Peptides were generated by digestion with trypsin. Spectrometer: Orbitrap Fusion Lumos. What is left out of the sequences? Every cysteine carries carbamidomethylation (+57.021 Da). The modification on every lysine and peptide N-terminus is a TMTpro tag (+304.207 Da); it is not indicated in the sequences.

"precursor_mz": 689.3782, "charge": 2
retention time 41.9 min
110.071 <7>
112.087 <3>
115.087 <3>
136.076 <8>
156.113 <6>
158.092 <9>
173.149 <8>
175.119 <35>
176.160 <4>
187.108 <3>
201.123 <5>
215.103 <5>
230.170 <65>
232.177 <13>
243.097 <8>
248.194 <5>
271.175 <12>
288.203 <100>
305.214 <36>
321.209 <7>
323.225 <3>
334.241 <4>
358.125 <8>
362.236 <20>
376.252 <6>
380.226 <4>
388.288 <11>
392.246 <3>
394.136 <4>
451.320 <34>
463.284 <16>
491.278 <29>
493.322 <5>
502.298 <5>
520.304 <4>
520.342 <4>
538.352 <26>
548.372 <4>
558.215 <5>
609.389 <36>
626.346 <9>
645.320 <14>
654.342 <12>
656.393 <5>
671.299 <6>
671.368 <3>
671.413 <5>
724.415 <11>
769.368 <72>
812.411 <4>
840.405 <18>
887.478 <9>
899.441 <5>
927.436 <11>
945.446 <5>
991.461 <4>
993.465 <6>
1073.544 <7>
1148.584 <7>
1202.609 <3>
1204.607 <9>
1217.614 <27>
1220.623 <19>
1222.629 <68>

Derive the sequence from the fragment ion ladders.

The neutral mass of the precursor (m/z 689.3782, 2+) is 1376.742 Da.

y ladder as read from the C-terminus, with water plus a proton (19.018) as the base:
y1 451.320: +432.302 = K(+304.21)
y2 538.352: +87.032 = S
y3 609.389: +71.037 = A
y4 724.415: +115.026 = D
y5 887.478: +163.063 = Y
Taking the last y ion from MH+ leaves 490.27 = a gap, perhaps W, or A + D, or E + G, after taking off the terminal +304.21

The b series is read from the N-terminus and starts from a proton (1.007):
b1 362.236: +361.229 = G with the terminal +304.21
b2 491.278: +129.042 = E
b3 654.342: +163.064 = Y
b4 769.368: +115.026 = D
b5 840.405: +71.037 = A
b6 927.436: +87.031 = S
Final b -> MH+ less water: 432.30 = K(+304.21)

Match = GEYDASK, mass (calc.) = 1376.743 Da.

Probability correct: 0.99
Interpreted peaks: 451.32 -> y1, 538.35 -> y2, 609.39 -> y3, 724.42 -> y4, 887.48 -> y5, 362.24 -> b1, 491.28 -> b2, 654.34 -> b3, 769.37 -> b4, 840.41 -> b5, 927.44 -> b6, 520.34 -> y2-H2O, 334.24 -> a1, 463.28 -> a2, 626.35 -> a3, 812.41 -> a5, 899.44 -> a6, 136.08 -> Imm-Y, 305.21 -> intact tag